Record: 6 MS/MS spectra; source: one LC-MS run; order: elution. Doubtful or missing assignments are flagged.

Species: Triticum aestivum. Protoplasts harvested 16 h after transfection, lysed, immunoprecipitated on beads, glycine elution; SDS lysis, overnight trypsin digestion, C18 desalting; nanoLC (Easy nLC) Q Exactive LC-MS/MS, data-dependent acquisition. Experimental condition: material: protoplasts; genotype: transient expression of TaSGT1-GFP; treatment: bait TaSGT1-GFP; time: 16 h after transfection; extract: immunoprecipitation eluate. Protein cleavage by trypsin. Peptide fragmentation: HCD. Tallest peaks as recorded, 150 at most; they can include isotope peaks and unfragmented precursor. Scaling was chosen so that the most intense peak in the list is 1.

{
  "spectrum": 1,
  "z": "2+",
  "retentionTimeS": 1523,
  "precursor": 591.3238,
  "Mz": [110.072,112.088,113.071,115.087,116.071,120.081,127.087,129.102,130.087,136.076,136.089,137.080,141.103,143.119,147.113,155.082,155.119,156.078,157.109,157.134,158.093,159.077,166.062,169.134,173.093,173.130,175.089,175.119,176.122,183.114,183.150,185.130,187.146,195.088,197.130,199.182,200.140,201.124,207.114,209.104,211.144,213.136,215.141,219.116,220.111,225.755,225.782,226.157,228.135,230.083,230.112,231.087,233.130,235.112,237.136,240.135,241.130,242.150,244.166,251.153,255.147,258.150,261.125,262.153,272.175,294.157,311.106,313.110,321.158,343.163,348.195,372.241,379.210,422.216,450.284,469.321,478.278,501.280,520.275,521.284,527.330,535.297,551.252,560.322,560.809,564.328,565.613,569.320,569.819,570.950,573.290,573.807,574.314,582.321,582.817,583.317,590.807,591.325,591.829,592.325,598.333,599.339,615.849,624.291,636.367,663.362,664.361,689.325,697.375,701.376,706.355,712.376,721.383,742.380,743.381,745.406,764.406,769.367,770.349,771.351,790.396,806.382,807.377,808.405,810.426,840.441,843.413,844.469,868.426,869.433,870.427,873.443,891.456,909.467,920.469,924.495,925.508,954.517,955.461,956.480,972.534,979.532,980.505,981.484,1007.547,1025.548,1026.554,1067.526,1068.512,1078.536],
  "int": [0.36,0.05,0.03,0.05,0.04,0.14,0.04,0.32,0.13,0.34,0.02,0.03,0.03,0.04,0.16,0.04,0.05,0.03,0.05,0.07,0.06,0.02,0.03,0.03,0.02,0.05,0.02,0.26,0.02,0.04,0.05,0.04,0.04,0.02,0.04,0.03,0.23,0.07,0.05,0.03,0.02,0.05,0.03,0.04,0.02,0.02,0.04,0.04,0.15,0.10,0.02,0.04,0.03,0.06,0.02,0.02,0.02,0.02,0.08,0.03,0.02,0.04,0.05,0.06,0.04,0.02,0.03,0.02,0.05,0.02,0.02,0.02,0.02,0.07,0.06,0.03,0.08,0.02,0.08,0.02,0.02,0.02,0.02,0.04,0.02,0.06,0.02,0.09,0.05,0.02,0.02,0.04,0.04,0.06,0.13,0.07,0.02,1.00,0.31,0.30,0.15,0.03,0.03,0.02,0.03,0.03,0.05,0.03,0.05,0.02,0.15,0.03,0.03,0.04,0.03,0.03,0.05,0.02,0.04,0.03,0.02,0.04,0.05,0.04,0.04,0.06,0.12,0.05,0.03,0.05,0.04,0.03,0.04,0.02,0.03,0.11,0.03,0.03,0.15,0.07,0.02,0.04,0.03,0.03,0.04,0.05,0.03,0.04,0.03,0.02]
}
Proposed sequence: not identified
Precursor neutral mass: 1180.633 Da

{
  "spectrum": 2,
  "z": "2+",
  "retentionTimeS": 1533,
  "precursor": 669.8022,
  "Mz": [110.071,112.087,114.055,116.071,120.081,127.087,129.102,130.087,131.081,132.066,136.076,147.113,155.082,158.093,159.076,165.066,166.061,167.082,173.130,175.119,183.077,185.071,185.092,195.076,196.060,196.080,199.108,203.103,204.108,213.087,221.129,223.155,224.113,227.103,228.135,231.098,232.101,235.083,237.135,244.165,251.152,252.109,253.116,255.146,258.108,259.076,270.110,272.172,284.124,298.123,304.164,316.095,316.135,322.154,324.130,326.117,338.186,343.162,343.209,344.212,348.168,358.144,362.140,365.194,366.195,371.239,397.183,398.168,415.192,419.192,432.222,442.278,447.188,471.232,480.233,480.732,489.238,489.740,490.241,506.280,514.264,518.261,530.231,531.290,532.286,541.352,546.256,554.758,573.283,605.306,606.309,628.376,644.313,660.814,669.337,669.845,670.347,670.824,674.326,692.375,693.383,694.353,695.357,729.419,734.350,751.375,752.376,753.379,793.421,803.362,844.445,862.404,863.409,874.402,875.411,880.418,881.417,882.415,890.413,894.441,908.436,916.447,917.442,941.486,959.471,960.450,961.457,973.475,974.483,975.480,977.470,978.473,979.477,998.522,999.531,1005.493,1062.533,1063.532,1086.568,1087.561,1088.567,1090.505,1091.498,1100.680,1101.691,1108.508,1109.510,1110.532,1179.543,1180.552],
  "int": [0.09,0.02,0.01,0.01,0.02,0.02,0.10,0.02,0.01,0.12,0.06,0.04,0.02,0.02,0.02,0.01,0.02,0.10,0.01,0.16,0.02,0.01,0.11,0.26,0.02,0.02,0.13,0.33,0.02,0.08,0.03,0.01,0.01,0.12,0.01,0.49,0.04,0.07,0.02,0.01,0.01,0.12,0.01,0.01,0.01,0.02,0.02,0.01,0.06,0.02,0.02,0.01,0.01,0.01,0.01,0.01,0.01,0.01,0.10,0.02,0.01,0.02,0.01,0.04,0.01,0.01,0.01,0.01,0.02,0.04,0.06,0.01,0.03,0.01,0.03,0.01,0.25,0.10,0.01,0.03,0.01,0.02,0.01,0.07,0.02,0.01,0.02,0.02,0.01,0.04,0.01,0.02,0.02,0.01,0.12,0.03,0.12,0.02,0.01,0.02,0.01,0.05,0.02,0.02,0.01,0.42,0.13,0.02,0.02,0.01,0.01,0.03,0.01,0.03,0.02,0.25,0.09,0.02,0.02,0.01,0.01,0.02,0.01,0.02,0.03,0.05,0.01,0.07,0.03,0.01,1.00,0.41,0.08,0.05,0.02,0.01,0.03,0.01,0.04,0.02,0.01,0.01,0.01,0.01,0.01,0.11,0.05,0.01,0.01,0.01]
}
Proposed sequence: EM(+15.99)GPDTSVAIM(+15.99)R
Posterior probability: 0.55
Next best: -
Precursor neutral mass: 1337.590 Da
Assigned peaks: immonium R-NH3 = 112.087; y1-NH3 = 158.093; y1 = 175.119; b2-CH4SO = 213.087; b2-H2O = 259.076; b3-CH4SO = 270.110; b3-H2O = 316.095; y2 = 322.154; y3-CH4SO = 371.239; y4-CH4SO = 442.278; y4 = 506.280; y6-CH4SO = 628.376; y6 = 692.375; y6 13C = 693.383; y7 = 793.421; y10-CH4SO = 998.522; y10-CH4SO 13C = 999.531; y9 = 1005.493; y10 = 1062.533; y10 13C = 1063.532
Another precursor seems to contribute: NHIVTEWDAPR (2+), giving b2 = 252.109; y2 = 272.172; y3 = 343.209; b3 = 365.194; y5 = 644.313; b6 = 694.353; y7 = 874.402; y8 = 973.475

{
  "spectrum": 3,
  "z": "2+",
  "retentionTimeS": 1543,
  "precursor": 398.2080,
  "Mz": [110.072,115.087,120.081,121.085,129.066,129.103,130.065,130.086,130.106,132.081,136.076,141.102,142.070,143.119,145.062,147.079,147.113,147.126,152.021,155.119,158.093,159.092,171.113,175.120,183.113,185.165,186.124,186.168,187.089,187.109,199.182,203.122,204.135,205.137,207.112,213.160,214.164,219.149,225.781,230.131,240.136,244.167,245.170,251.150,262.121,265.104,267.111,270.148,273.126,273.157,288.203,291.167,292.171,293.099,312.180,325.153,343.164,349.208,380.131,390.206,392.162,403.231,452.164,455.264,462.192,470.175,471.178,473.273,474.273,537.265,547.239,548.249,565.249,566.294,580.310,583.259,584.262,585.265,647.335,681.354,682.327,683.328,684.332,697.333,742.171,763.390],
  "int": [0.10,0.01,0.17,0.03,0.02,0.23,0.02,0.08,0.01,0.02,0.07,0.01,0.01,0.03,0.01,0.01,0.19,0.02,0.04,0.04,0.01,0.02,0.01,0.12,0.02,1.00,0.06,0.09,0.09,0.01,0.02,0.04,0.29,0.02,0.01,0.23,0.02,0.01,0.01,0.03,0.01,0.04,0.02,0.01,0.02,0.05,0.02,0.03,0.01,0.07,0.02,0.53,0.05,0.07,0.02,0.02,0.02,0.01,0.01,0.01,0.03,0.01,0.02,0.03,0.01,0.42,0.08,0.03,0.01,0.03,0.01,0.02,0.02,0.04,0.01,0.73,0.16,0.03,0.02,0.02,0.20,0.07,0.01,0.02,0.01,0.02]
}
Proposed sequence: no reliable match
Precursor neutral mass: 794.401 Da

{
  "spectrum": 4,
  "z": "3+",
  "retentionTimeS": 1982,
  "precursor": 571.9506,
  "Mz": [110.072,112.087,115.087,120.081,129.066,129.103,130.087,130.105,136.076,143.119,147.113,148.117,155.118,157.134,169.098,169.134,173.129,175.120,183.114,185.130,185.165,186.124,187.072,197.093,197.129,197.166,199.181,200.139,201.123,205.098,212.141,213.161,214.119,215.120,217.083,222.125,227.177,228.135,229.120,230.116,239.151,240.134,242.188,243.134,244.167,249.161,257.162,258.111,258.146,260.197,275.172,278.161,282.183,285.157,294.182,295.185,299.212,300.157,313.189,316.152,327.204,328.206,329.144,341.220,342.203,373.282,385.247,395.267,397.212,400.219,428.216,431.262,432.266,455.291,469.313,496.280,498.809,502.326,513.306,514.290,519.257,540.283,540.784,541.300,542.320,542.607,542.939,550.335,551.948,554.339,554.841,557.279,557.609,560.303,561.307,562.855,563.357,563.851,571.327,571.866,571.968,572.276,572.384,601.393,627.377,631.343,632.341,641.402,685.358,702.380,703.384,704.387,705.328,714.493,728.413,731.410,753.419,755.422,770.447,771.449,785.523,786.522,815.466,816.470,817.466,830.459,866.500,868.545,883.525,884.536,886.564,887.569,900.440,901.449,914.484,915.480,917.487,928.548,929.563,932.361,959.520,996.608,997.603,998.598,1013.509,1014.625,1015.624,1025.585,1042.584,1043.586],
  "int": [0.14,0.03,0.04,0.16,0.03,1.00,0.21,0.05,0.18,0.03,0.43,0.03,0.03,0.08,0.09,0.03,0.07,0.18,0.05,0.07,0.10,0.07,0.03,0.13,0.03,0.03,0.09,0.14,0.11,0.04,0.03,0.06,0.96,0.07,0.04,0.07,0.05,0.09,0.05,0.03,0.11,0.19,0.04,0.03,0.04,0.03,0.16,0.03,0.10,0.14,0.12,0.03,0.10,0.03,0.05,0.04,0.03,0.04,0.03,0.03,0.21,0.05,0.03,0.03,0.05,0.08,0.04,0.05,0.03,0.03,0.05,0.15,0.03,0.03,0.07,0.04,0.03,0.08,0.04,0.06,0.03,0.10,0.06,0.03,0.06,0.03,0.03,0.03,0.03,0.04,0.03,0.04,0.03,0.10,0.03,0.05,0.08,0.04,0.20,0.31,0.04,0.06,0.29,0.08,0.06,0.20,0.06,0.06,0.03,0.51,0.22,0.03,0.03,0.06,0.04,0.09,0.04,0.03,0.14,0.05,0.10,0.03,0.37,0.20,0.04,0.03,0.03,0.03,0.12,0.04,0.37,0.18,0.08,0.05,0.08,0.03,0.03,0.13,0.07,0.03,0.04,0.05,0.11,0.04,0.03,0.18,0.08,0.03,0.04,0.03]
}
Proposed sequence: unassigned
Precursor neutral mass: 1712.830 Da
Seems to contain ions of: VNILAAEGVQK (2+), giving y1 = 147.113; b2 = 214.119; y2 = 275.172; b3 = 327.204; y4 = 431.262; y5 = 560.303; y6 = 631.343; y7 = 702.380; y8 = 815.466; y9 = 928.548; y10 = 1042.584

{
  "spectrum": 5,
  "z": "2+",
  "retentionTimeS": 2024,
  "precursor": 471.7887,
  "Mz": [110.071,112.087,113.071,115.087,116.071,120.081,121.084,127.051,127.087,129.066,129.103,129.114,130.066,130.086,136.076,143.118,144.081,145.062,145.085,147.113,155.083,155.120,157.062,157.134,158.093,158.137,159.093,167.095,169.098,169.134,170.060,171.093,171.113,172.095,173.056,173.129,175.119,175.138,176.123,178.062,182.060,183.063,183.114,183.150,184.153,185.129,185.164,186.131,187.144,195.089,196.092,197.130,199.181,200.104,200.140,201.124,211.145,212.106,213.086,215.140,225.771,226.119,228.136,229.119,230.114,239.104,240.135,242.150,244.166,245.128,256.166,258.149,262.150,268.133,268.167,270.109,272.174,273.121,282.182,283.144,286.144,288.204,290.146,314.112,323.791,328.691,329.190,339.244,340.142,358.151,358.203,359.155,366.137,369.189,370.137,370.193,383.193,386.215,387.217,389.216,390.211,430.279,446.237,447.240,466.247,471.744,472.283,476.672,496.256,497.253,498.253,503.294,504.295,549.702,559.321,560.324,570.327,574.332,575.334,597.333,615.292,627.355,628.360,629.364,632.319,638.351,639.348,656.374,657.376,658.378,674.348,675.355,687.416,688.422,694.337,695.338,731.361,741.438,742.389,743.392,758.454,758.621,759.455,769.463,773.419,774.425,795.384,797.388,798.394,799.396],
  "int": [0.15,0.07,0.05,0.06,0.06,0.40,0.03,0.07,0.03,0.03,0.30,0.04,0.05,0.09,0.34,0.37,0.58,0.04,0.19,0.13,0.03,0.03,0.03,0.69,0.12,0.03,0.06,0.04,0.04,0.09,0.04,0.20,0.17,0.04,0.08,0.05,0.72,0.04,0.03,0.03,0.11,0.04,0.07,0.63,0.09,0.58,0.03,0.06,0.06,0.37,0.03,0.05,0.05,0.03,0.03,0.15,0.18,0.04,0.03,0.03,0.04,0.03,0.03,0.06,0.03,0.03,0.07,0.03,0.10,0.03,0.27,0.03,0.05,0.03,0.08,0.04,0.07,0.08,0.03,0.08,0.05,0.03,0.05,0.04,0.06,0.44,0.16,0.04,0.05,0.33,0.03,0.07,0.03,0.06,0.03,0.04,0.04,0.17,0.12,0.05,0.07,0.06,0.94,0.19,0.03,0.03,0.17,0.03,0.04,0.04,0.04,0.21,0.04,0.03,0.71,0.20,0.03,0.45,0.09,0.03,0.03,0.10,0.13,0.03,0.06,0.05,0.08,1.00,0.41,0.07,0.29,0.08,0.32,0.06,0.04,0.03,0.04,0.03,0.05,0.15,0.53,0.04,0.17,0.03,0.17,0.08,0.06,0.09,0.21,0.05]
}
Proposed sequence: ALALALQSR
Posterior probability: 0.95
Next best: -
Theoretical neutral mass: 941.5658 Da; Error: -3.1 ppm; Precursor neutral mass: 941.563 Da; Stretches of unproven order: A1-L2
Assigned peaks: immonium R-NH3 = 112.087; immonium R = 129.114; a2 = 157.134; y1-NH3 = 158.093; a2 13C = 158.137; y1 = 175.119; y1 13C = 176.123; b2 = 185.129; b2 13C = 186.131; y2-NH3 = 245.128; b3 = 256.166; y2 = 262.150; y3 = 390.211; y4 = 503.294; y4 13C = 504.295; y5 = 574.332; y5 13C = 575.334; y6 = 687.416; y6 13C = 688.422; y7 = 758.454; y7 13C = 759.455
Another precursor seems to contribute: GDLPIGVDR (2+), giving b2 = 173.056; y2 = 290.146; b4 = 383.193; y3 = 389.216; y4 = 446.237; y5 = 559.321; y6 = 656.374; y7 = 769.463

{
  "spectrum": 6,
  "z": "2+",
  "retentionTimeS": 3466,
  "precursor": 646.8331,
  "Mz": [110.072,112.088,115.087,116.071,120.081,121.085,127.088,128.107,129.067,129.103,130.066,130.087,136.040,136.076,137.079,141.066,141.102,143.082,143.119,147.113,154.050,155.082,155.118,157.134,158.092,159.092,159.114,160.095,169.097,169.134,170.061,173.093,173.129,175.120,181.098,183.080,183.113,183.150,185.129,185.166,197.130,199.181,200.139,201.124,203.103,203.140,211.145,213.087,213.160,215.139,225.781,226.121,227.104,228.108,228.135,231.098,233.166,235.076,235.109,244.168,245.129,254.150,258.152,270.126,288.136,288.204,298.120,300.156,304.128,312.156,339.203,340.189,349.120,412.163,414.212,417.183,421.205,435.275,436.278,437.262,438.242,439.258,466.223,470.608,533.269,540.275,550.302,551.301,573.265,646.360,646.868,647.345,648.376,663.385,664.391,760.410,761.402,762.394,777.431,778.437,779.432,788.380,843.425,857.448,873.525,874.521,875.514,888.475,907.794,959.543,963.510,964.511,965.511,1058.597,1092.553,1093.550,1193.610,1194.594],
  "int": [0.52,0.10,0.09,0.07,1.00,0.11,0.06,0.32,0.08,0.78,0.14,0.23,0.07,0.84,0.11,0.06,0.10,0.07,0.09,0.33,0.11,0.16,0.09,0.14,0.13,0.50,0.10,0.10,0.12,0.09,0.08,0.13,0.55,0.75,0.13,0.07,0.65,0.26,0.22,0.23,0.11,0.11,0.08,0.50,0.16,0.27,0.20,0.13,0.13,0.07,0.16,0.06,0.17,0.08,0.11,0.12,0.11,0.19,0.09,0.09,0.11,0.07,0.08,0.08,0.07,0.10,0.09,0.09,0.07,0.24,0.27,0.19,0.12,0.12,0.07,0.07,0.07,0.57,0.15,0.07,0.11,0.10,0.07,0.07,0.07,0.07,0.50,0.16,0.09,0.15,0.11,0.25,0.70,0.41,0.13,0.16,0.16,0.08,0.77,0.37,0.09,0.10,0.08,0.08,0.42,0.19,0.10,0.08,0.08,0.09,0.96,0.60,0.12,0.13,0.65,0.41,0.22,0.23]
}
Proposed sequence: VTEWNLDFLR
Posterior probability: 0.99
Next best: -
Theoretical neutral mass: 1291.6561 Da; Error: -3.4 ppm; Precursor neutral mass: 1291.652 Da; Stretches of unproven order: none
Assigned peaks: immonium R-NH3 = 112.088; immonium F = 120.081; immonium F 13C = 121.085; y1-NH3 = 158.092; immonium W = 159.092; immonium W 13C = 160.095; a2 = 173.129; y1 = 175.120; b2-H2O = 183.113; internal-NL-CO = 200.139; b2 = 201.124; internal-TE-CO = 203.103; internal-TE-H2O = 213.087; internal-NL = 228.135; internal-TE = 231.098; y2 = 288.204; b3-H2O = 312.156; y3 = 435.275; y3 13C = 436.278; y4-NH3 = 533.269; y4 = 550.302; y4 13C = 551.301; y5 = 663.385; y5 13C = 664.391; y6-NH3 = 760.410; y6 = 777.431; y6 13C = 778.437; y7 = 963.510; y7 13C = 964.511; y7 13C2 = 965.511; y8 = 1092.553; y8 13C = 1093.550; y9 = 1193.610